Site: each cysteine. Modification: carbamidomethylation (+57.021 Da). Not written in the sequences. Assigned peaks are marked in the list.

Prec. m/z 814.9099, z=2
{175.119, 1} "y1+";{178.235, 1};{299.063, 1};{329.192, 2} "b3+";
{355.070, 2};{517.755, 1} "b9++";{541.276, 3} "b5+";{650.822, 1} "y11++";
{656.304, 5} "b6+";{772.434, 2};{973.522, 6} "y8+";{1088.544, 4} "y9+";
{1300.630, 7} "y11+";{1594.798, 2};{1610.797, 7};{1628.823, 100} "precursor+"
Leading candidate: ATRPDDIHQLYSGR
Certainty: 90%
Mods: none
Calculated mass: 1627.8067 Da
Precursor mass error: -0.9 ppm
Bonds covered: 5 of 13
Protein match: Probable aminopeptidase NPEPL1 isoform X1 (LOC113494458, A0A7E5VJU0)
Species: Trichoplusia ni
Measured neutral mass: 1627.805 Da

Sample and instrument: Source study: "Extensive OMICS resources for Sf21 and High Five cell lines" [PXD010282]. Species in the dataset: Spodoptera frugiperda and Trichoplusia ni. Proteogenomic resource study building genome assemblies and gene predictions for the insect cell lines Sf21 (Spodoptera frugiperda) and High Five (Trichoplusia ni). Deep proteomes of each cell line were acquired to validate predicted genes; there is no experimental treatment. The sample: strain: High Five; material: cells; extract: tryptic peptides, high pH reversed-phase prefractionated; method: MaxQuant Andromeda peak list, HCD FTMS. Protein digestion was performed with trypsin. Note that fragments of known charge are reported as if singly charged.